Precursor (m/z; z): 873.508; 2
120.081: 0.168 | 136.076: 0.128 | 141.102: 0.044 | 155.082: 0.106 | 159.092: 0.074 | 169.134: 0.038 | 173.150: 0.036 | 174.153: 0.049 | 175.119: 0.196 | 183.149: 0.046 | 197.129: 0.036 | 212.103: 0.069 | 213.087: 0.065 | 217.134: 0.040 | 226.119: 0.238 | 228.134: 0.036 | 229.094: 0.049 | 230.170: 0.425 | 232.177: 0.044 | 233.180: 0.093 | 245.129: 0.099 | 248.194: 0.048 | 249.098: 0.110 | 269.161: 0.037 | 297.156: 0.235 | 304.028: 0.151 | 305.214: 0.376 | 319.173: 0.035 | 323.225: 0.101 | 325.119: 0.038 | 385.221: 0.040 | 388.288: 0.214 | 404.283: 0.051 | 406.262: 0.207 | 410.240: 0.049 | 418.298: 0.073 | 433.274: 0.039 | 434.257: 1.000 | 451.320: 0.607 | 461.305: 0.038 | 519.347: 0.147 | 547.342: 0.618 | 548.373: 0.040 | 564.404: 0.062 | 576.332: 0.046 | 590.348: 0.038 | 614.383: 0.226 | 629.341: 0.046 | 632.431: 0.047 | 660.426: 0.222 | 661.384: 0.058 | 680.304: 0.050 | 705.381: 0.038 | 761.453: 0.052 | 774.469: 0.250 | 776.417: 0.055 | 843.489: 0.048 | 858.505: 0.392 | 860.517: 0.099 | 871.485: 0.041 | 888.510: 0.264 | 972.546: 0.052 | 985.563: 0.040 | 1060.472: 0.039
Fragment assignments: 434.257 is b1, 547.342 is b2, 451.320 is y1, 858.505 is y4, 305.214 is cleaved tag, 888.510 is b5, 774.469 is b4, 614.383 is y2, 660.426 is b3, 406.262 is a1, 120.081 is F immonium, 519.347 is a2, 136.076 is Y immonium, 860.517 is a5, 245.129 is int. PF, 212.103 is int. NP, 761.453 is y3, 972.546 is y5, 229.094 is int. NN, 632.431 is a3, 871.485 is b5-17, 217.134 is int. PF-28, 985.563 is b6, 228.134 is int. IN
Top hit: [TMTpro]-EIINNPFYK[TMTpro], probability 99%
Chemical formula: C70[13C]14H130N14[15N]4O21; Cleavages seen: 8 of 8; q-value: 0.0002; Measured neutral mass: 1745.001 Da

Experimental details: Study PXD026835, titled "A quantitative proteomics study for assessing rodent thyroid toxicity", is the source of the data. Sample from Rattus norvegicus. The sample: strain: Wistar (RjHan:WI), male; material: liver; fraction: 2. Digestion enzyme: trypsin. Note that the data were acquired on Q Exactive HF with HCD fragmentation.